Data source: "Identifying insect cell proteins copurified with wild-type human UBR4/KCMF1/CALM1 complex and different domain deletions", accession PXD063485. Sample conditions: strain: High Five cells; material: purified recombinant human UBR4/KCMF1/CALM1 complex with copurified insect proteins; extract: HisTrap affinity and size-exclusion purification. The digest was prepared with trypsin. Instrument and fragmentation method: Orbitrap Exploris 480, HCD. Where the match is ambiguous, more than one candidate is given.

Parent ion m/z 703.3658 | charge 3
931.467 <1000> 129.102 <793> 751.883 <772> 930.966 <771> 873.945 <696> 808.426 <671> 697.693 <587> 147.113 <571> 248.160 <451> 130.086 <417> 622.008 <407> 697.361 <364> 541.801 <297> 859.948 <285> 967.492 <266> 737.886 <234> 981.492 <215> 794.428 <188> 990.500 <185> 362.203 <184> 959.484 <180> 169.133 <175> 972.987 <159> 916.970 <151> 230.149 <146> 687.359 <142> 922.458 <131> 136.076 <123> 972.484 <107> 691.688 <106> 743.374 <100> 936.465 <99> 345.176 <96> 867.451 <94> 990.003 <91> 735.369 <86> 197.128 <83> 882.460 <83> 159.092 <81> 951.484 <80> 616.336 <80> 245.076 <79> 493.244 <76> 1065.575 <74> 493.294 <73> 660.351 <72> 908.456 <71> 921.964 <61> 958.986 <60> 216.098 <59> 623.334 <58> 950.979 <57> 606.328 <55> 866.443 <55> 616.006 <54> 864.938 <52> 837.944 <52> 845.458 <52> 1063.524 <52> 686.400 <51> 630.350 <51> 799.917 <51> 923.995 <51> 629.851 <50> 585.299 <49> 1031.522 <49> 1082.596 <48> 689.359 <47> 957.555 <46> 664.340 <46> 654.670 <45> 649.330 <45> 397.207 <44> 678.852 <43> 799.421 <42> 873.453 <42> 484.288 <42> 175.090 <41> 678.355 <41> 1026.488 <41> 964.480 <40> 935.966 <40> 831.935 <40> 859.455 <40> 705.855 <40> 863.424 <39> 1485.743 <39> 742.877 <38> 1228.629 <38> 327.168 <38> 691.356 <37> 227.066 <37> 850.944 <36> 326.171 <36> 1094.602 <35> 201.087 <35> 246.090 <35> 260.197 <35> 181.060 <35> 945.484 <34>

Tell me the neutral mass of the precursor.
The value is 2107.076 Da, the product of (m/z − 1.00728) and 3.

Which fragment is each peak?
y1-H2O 129.102
y1-NH3 130.086
immonium Y 136.076
y1 147.113
int. NT 216.098
b2-H2O 227.066
y2-H2O 230.149
b2 245.076
int. MN 246.090
y2 248.160
y3-NH3 345.176
y3 362.203
b8++ 484.288
y4 493.244
b9++ 541.801
b5 585.299
y5 606.328
y15+++ 622.008
b10++ 623.334
y16+++ 660.351
b11-H2O++ 678.355
b11-NH3++ 678.852
b11++ 687.359
prec-H2O+++ 697.361
prec-NH3+++ 697.693
y11++ 705.855
y6 735.369
b12-H2O++ 742.877
b12-NH3++ 743.374
b12++ 751.883
b13-H2O++ 799.421
b13-NH3++ 799.917
b13++ 808.426
y13-NH3++ 831.935
y7 863.424
b14-H2O++ 864.938
y14-NH3++ 867.451
b14++ 873.945
b15-H2O++ 921.964
b15-NH3++ 922.458
y15-NH3++ 923.995
b15++ 930.966
b15++ isotope 931.467
b16-H2O++ 972.484
b16-H2O++ isotope 972.987
b16++ 981.492
y8 1026.488
b9-NH3 1065.575
b9 1082.596
b10-NH3 1228.629
b12-NH3 1485.743

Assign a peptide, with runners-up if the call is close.
EDLARLLRDYQELMNTK
P(correct): 0.99